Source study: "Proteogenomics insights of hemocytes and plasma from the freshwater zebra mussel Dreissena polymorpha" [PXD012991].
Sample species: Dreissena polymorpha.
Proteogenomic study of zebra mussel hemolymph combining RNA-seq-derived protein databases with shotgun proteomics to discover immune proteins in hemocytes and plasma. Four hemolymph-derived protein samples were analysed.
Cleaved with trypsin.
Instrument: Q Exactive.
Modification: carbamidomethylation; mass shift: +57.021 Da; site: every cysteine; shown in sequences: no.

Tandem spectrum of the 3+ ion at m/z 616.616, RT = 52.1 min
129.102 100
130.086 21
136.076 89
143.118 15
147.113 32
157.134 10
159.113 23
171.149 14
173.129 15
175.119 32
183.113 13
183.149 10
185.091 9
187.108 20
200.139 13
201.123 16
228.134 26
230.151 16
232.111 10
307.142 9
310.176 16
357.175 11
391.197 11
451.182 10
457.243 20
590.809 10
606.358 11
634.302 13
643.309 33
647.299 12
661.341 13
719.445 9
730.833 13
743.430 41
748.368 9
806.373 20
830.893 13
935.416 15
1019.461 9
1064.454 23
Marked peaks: 147.113 [y1 +K] | 310.176 [y2 +Y] | 457.243 [y3 +F] | 643.309 [y5 +GE] | 806.373 [y6 +Y] | 935.416 [y7 +E] | 1064.454 [y8 +E] | 647.299 [y10^2 +TK] | 129.102 [y1-18] | 130.086 [y1-17] | 136.076 [imm Y]
Best candidate: NPDDITKEEYGEFYK (firm)
Chemical formula: C83H118N18O30
Share of listed intensity explained: 47%
Backbone bonds with an ion: 8 of 14
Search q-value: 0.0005
Protein match: Histidine kinase/HSP90-like ATPase domain-containing protein (DPMN_094843, A0A9D4L5F0)
Position in protein: 290-304
Species: Dreissena polymorpha